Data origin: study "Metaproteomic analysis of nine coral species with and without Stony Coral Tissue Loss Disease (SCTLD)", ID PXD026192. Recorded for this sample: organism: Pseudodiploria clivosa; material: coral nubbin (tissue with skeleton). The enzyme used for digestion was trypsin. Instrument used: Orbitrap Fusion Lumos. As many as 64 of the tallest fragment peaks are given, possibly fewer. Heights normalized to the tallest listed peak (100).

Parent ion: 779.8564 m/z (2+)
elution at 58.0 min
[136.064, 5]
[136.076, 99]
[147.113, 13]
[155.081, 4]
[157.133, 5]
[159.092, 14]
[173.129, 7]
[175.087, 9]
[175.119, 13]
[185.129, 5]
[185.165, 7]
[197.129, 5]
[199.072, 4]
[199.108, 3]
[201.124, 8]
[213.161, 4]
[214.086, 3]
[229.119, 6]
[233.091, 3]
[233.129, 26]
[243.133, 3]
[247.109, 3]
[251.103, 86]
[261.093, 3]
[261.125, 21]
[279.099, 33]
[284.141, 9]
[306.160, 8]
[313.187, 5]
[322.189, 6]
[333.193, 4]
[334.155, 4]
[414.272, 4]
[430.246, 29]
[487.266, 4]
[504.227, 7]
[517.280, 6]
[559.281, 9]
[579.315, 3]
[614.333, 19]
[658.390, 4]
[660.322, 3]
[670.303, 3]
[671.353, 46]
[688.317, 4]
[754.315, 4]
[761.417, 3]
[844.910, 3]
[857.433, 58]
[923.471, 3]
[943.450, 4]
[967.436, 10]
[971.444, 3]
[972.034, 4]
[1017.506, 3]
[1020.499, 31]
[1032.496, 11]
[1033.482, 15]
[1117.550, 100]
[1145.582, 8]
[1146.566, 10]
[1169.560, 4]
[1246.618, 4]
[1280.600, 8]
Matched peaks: 1117.550 [y9]; 136.076 [immonium Y]; 251.103 [a2]; 857.433 [y7]; 671.353 [y6]; 279.099 [b2]; 1020.499 [y8]; 430.246 [y3]; 233.129 [YP-CO internal]; 261.125 [YP internal]; 614.333 [y5]; 159.092 [immonium W]; 147.113 [y1]; 284.141 [PW internal]; 559.281 [y9++]; 504.227 [PYWG internal]; 517.280 [y4]; 333.193 [y2]; 155.081 [GP internal]
Shortlist:
  DYYPYWGPSPWK: 0.99
PTMs: none
Chemical formula: C79H95N15O19
Calculated monoisotopic mass: 1557.6929 Da
Mass error: +3.5 ppm
Backbone bonds with an ion: 10 of 11